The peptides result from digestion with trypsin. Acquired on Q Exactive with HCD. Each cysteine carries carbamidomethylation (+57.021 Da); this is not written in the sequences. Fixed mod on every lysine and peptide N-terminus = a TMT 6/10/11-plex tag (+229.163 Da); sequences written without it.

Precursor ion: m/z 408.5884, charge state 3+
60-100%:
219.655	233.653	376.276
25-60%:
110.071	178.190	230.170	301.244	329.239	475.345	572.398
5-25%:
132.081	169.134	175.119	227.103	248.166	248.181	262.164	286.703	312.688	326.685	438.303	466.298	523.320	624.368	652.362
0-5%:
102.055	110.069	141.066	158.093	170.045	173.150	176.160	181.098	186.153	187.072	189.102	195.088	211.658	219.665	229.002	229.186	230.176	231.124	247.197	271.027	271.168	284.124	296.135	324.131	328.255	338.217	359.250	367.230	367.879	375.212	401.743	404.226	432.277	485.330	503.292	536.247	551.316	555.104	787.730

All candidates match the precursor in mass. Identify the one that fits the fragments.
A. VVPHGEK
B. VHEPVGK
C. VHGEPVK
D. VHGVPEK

C
Matched fragment ions of the b and y series: 2 for A, 4 for B, 12 for C and 6 for D.

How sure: secure
Assigned peaks:
102.06  immonium E
110.07  immonium H
187.07  internal GE
195.09  internal HG
227.10  internal EP
230.17  intact tag
233.65  b2(2+)
262.16  b3(2+)
284.12  internal GEP
286.70  y3(2+)
301.24  a1
324.13  internal HGE
326.69  b4(2+)
329.24  b1
359.25  y1-NH3
375.21  b5(2+)
376.28  y1
438.30  a2
466.30  b2
475.35  y2
523.32  b3
572.40  y3
624.37  a4
652.36  b4